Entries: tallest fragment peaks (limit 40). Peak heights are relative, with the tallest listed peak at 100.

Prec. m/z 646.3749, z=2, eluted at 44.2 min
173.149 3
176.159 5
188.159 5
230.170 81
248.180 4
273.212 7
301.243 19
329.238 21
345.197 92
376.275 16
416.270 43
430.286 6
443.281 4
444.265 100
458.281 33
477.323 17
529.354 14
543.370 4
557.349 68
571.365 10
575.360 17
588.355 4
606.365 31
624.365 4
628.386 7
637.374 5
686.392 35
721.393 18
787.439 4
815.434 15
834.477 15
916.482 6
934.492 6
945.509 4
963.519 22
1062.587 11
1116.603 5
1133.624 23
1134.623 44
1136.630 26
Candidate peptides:
* [TMT6plex]-VEIDETK[TMT6plex]: fairly high
Formula: C51[13C]8H100N10[15N]2O19 | Precursor error: -6.5 ppm | Backbone bonds with an ion: 6 of 6 | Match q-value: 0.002 | Source protein: Integrin beta-PS (mys, P11584) | Protein positions: 730-736 | Order taken from the database: none
Assigned peaks:
376.275: y1
477.323: y2
606.365: y3
721.393: y4
834.477: y5
963.519: y6
329.238: b1
458.281: b2
571.365: b3
686.392: b4
815.434: b5
916.482: b6
588.355: y3-H2O
945.509: y6-H2O
301.243: a1
430.286: a2
543.370: a3
787.439: a5
637.374: p-H2O++
230.170: intact tag

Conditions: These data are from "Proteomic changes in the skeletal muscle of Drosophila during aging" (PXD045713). The specimen is from Drosophila melanogaster. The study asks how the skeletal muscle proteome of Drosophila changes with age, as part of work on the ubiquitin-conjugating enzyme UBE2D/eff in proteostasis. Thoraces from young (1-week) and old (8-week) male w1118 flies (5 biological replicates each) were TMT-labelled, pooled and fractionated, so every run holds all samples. Enzyme: trypsin. Peptides were fragmented with HCD and the spectra were recorded on Orbitrap Fusion.